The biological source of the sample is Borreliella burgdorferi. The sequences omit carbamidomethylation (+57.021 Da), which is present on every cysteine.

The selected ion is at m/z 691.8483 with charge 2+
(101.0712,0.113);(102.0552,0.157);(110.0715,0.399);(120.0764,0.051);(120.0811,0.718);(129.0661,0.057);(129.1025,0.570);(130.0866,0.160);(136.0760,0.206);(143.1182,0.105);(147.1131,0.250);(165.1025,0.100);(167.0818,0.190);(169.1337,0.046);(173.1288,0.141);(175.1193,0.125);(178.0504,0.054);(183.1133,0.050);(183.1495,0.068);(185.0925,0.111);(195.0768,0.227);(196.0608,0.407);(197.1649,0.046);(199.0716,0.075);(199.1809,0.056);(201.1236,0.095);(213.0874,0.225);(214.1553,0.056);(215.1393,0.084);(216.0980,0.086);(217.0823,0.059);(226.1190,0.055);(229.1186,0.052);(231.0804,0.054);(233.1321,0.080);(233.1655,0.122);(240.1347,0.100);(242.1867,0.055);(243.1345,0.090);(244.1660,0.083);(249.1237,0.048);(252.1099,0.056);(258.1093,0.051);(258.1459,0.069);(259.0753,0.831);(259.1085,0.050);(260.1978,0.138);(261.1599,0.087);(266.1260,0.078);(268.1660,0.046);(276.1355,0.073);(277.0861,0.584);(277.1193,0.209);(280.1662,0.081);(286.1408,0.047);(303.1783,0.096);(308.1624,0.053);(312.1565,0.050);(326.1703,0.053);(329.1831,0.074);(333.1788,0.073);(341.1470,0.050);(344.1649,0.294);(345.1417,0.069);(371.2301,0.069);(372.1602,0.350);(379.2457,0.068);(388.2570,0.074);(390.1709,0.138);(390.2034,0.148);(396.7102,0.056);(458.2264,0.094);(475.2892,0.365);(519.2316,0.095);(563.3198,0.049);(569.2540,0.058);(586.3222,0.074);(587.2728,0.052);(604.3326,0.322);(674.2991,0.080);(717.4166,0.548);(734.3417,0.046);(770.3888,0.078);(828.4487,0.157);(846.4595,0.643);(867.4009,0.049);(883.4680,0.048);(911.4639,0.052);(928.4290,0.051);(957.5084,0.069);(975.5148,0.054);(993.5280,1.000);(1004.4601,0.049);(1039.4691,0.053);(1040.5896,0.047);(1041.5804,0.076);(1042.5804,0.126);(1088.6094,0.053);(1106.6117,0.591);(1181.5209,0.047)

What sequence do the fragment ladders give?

The precursor's neutral mass is 1381.682 Da, given m/z 691.8483 and charge 2+.

y series read C-terminus first; origin at water plus a proton (19.018):
y1 147.1131: +128.0953 = K
y2 260.1978: +113.0847 = L/I
y3 388.2570: +128.0592 = Q
y4 475.2892: +87.0322 = S
y5 604.3326: +129.0434 = E
y6 717.4166: +113.0840 = L/I
y7 846.4595: +129.0429 = E
y8 993.5280: +147.0685 = F
y9 1106.6117: +113.0837 = L/I
MH+ - last y ion: 276.08 = a gap consistent with E + M(+15.99)

b series from the N-terminal end, starting value H+ (1.007):
b2 277.0861: +276.0788 = a gap consistent with E + M(+15.99)
b3 390.1709: +113.0848 = L/I

These steps get as far as [276.0788]LFELESQLK, leaving the gaps open. Each L may be isoleucine.

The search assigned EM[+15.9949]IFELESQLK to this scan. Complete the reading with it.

The gap of 276.0788 is EM[+15.9949], calculated 276.078.
Total: 1381.680 Da calculated, 1381.682 Da from the precursor.

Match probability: 99%
Peak assignments:
| m/z | ion |
|---|---|
| 993.5280 | y8 |
| 259.0753 | b2-18 |
| 120.0811 | Imm-F |
| 846.4595 | y7 |
| 1106.6117 | y9 |
| 277.0861 | b2 |
| 129.1025 | y1-18 |
| 717.4166 | y6 |
| 475.2892 | y4 |
| 372.1602 | b3-18 |
| 604.3326 | y5 |
| 147.1131 | y1 |
| 213.0874 | b2-64 |
| 277.1193 | internal FE |
| 130.0866 | y1-17 |
| 102.0552 | a1 |
| 828.4487 | y7-18 |
| 390.2034 | internal IFE |
| 260.1978 | y2 |
| 390.1709 | b3 |
| 233.1655 | internal IF-28 |
| 101.0712 | Imm-Q |
| 519.2316 | b4-18 |
| 458.2264 | internal LESQ |
| 243.1345 | internal EL |
| 261.1599 | internal IF |
| 216.0980 | internal SQ |
| 215.1393 | internal EL-28 |
| 199.0716 | internal ES-18 |
| 329.1831 | internal SQL |
| 586.3222 | y5-18 |
| 388.2570 | y3 |
| 345.1417 | internal ESQ |
| 371.2301 | y3-17 |
| 217.0823 | internal ES |
| 242.1867 | y2-18 |
| 975.5148 | y8-18 |
| 326.1703 | b3-64 |
| 1088.6094 | y9-18 |
| 259.1085 | internal FE-18 |
| 249.1237 | internal FE-28 |